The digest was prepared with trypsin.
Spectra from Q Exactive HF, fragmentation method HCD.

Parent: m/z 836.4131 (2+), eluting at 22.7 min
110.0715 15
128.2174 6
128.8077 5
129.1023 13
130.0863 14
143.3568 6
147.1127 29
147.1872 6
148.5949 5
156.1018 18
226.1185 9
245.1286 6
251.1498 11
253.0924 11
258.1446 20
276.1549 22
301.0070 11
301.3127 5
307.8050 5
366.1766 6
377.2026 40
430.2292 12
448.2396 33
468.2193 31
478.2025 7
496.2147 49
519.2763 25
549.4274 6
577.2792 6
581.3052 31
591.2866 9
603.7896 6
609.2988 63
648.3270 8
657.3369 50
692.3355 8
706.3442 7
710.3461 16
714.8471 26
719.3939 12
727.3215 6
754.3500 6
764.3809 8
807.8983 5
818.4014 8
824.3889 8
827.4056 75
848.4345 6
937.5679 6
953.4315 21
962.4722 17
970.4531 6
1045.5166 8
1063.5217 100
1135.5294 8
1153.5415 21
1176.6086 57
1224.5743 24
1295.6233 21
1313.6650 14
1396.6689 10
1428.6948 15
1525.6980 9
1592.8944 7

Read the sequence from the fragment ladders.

With a charge of 2+, the precursor at m/z 836.4131 amounts to 1670.812 Da as a neutral molecule.

With water plus a proton (19.018) as the starting point, the y ladder from the C-terminus reads:
y1 147.1127: +128.0949 = K
y2 276.1549: +129.0422 = E
y3 377.2026: +101.0477 = T
y4 448.2396: +71.0370 = A
y5 519.2763: +71.0367 = A
y(n) 719.3939: +200.1176 = maybe L/I + S, or T + V; order not shown
y(n) 848.4345: +129.0406 = E
y(n) 962.4722: +114.0377 = N
y(n) 1063.5217: +101.0495 = T
y(n) 1176.6086: +113.0869 = L/I
y(n) 1313.6650: +137.0564 = H
y(n) 1428.6948: +115.0298 = D
Mass difference, last y ion to MH+: 243.12 = maybe D + K, or R + S; order not shown

The b series goes from the N-terminus, and its starting value is a proton (1.007):
b(n) 496.2147: +495.2074 = residues left unassigned
b(n) 609.2988: +113.0841 = L/I
b(n) 710.3461: +101.0473 = T
b(n) 824.3889: +114.0428 = N
b(n) 953.4315: +129.0426 = E
b(n) 1153.5415: +200.1100 = maybe L/I + S, or T + V; order not shown
b(n) 1224.5743: +71.0328 = A
b(n) 1295.6233: +71.0490 = A
b(n) 1396.6689: +101.0456 = T
b(n) 1525.6980: +129.0291 = E
Final b -> MH+ less water: 128.11 = K

So far the sequence reads {243.12}DHLTNE{200.1100}AATEK, with masses in place of the unread parts. L = Leu or Ile.

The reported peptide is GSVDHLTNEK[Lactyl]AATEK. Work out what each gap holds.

GSV accounts for the 243.12 gap (calc. 243.122).
K[Lactyl] accounts for the 200.1100 gap (calc. 200.116).
The peptide's calculated mass is 1670.811 Da.

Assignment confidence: probable
Peak assignments: y1 147.11, y2 276.15, y3 377.20, y4 448.24, y5 519.28, y6 719.39, y7 848.43, y8 962.47, y9 1063.52, y10 1176.61, y11 1313.67, y11++ 657.34, y12 1428.69, y12++ 714.85, y13++ 764.38, y14++ 807.90, b5 496.21, b6 609.30, b7 710.35, b8 824.39, b9 953.43, b10 1153.54, b10++ 577.28, b11 1224.57, b12 1295.62, b13 1396.67, b14 1525.70, y1-H2O 129.10, y1-NH3 130.09, y2-H2O 258.14, y4-H2O 430.23, y9-H2O 1045.52, y12-NH3++ 706.34, b3-H2O 226.12, b5-H2O 478.20, b6-H2O 591.29, b7-H2O 692.34, b10-H2O 1135.53, b11-H2O++ 603.79, b14-H2O++ 754.35, a5 468.22, a6 581.31, parent-H2O++ 827.41, int. HL 251.15, int. DH 253.09, int. DHL 366.18, imm(H) 110.07